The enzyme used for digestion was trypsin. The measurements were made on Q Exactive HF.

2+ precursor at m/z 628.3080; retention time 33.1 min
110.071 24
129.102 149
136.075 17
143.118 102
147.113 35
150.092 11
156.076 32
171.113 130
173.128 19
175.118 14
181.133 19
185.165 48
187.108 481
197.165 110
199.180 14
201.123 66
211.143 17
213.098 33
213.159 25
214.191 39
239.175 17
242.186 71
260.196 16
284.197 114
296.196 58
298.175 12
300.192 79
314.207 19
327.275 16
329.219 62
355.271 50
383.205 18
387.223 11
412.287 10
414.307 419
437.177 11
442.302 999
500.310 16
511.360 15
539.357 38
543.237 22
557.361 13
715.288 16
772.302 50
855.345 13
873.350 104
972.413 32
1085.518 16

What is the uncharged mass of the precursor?
The neutral mass is 1254.601 Da, from (m/z − 1.00728) × 2.

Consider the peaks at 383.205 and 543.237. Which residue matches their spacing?
Here the gap is 160.032, a match for cysteine (C) with carbamidomethylation with its residue mass of 160.031.

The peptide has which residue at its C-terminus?
That is histidine (H).

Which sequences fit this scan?
AVLVTGGDC(+57.02)GLGH
Assignment confidence: 0.99
Not ruled out: none close

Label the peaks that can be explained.
110.071 (imm. H), 143.118 (a2), 156.076 (y1), 171.113 (b2), 213.098 (y2), 284.197 (b3), 383.205 (y4), 437.177 (y9++), 543.237 (y5), 715.288 (y7), 772.302 (y8), 855.345 (y9-H2O), 873.350 (y9), 972.413 (y10), 1085.518 (y11)

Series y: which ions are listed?
y1, y2, y4, y5, y7, y8, y9, y10 and y11.

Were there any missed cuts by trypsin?
Missed sites: 0.